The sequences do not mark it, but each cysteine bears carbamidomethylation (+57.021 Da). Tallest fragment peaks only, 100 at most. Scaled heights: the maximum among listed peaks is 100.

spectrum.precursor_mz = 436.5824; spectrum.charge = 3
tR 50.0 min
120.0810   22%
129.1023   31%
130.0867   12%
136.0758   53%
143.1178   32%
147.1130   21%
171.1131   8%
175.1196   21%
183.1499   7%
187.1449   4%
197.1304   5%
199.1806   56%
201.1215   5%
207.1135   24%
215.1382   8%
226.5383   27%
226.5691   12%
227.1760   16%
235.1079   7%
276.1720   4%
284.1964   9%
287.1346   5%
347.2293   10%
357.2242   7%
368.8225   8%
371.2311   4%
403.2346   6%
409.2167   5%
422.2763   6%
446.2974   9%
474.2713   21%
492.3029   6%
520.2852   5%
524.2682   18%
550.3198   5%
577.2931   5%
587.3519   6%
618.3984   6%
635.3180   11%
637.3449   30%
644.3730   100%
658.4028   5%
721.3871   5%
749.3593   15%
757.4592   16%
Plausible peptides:
- SRLYDNLVSLK 0.99
Elemental formula: C58H98N16O18
Mass error: +0.7 ppm
Intensity explained: 26%
Backbone bonds with an ion: 7 of 10
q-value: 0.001
Source protein: Aspartate aminotransferase (FOMPIDRAFT_1021952, S8ELT9)
Residues: 348-358
Precursor neutral mass: 1306.725 Da
Order taken from the database: S1-L3, S9-L10
Peaks accounted for: {"136.0758": "Y immonium", "129.1023": "y1-H2O", "147.1130": "y1", "749.3593": "b6", "130.0867": "y1-NH3", "635.3180": "b5", "347.2293": "y3", "446.2974": "y4", "215.1382": "y4-NH3 2+", "357.2242": "b3", "520.2852": "b4"}

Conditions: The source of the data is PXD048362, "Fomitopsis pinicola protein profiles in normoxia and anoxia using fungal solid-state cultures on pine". The sample under study is from Fomitopsis pinicola. The digestion used trypsin. Data acquired on Orbitrap Exploris 480.